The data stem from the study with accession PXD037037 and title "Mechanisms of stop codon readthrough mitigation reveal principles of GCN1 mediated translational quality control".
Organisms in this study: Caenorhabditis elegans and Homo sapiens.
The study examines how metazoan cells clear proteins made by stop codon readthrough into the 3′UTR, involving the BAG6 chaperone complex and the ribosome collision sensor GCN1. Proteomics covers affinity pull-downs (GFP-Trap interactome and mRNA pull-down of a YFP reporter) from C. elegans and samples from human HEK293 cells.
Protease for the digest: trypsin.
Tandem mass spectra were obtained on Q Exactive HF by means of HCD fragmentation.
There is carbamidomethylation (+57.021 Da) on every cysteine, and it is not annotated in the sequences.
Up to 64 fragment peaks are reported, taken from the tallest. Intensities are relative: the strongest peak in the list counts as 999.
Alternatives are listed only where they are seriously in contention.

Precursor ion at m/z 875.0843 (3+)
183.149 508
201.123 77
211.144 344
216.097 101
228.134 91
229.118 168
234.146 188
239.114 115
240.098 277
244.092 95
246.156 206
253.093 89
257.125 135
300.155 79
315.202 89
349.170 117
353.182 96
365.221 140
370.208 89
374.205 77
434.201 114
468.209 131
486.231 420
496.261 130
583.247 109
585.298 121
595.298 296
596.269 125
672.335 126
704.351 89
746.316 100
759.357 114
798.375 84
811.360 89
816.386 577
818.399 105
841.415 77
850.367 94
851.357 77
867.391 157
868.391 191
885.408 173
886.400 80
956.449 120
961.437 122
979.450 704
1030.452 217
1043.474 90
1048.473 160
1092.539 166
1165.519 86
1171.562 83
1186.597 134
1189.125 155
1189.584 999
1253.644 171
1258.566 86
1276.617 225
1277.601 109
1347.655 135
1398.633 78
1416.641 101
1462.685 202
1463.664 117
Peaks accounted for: y11 at 1189.584, y9 at 979.450, y8 at 816.386, int. PI-CO at 183.149, y4 at 486.231, int. PI at 211.144, y11²⁺ at 595.298, b2-NH3 at 240.098, y12 at 1276.617, b9-H2O at 1030.452, y14 at 1462.685, b8-NH3 at 868.391, y2 at 234.146, b8 at 885.408, int. ID at 229.118, y10 at 1092.539, b9 at 1048.473, b8-H2O at 867.391, y13 at 1347.655, b2 at 257.125, y6 at 672.335, b5-NH3 at 596.269, y9-H2O at 961.437, y5 at 585.298, y3 at 349.170, b2-H2O at 239.114, y7 at 759.357, int. NT at 216.097, b13-H2O at 1416.641, b3-NH3 at 353.182, int. NE at 244.092, int. LN at 228.134, b3 at 370.208, b7-NH3 at 811.360, int. HD at 253.093, b11-H2O at 1258.566, y8-H2O at 798.375, y11-H2O at 1171.562, int. IDA at 300.155, int. ID-CO at 201.123
Top candidate: QQLNENTGYIDASPIYGSSVHDSK, firm
Modifications: none
Molecular formula: C112H171N31O42
Protein: peroxidase (skpo-3, H2KZ53)
Neutral mass: 2622.231 Da
Residues the ladder does not order: N4-G8, S23-K24